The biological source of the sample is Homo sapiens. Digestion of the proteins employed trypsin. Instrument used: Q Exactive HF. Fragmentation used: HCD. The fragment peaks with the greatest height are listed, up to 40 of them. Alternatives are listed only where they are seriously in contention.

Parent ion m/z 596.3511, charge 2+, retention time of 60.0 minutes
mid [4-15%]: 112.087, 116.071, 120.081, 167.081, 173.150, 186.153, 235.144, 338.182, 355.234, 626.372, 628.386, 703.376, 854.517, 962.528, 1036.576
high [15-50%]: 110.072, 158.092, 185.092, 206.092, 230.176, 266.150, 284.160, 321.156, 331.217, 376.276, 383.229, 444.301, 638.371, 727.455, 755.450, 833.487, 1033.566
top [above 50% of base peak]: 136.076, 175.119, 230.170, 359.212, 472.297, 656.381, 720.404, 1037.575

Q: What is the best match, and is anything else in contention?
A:
- (tmt)-EIPSVVYR (almost certain)

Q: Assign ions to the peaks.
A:
m/z 112.087: imm R-17
m/z 136.076: imm Y
m/z 158.092: y1-17
m/z 167.081: internal PS-18
m/z 175.119: y1
m/z 185.092: internal PS
m/z 230.170: whole tag
m/z 266.150: internal PSV-18
m/z 284.160: internal PSV
m/z 321.156: y2-17
m/z 331.217: a1
m/z 338.182: y2
m/z 359.212: b1
m/z 383.229: internal PSVV
m/z 444.301: a2
m/z 472.297: b2
m/z 628.386: a4
m/z 638.371: b4-18
m/z 656.381: b4
m/z 703.376: y6-17
m/z 720.404: y6
m/z 727.455: a5
m/z 755.450: b5
m/z 833.487: y7
m/z 854.517: b6

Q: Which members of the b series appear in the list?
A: b1, b2, b4, b5 and b6.

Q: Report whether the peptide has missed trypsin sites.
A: It has none.